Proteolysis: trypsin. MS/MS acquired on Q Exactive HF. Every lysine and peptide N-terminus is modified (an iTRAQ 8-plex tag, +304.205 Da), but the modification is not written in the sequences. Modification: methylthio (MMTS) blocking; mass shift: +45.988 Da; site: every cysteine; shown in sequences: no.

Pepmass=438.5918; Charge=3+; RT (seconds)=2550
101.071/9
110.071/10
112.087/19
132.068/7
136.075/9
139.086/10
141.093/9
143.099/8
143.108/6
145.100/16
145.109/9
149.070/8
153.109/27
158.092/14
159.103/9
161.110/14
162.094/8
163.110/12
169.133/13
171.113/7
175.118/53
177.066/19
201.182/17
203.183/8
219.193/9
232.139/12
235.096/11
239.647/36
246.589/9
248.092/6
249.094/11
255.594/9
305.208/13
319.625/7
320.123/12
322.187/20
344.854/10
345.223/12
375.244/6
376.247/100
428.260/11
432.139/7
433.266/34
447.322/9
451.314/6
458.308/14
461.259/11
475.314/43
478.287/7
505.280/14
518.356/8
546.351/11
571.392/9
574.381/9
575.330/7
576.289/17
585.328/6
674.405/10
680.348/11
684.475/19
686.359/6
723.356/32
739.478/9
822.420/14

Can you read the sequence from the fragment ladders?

The neutral mass of the precursor (m/z 438.5918, 3+) is 1312.754 Da.

The y series is read from the C-terminus and starts from water plus a proton (19.018):
y1 175.118: +156.100 = R
y2 322.187: +147.069 = F
y3 478.287: +156.100 = R
The last y ion falls 835.47 short of MH+, which corresponds to a gap that this step does not resolve

Beginning at a proton (1.007), read the b ions from the N-terminus:
b1 376.247: +375.240 = A with the terminal +304.21
b2 475.314: +99.067 = V
b3 574.381: +99.067 = V

The complement of y 478.287 lies 262.10 from b 574.381: maybe C(+45.99) + L/I, or D + F, or M + M; order not shown

Combined: AVV[262.10]RFR. These steps give only the mass of each gap.

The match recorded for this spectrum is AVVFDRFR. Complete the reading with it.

262.10 Da is FD, whose residues add up to 262.095.
Peptide mass: 1312.756 Da (calculated).

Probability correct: 99%
Annotation:
* 376.247 = b1
* 175.118 = y1
* 475.314 = b2
* 239.647 = y3++
* 723.356 = y5-NH3
* 322.187 = y2
* 112.087 = immonium R-NH3
* 576.289 = y4-NH3
* 822.420 = y6-NH3
* 158.092 = y1-NH3
* 461.259 = y3-NH3
* 574.381 = b3
* 447.322 = a2
* 478.287 = y3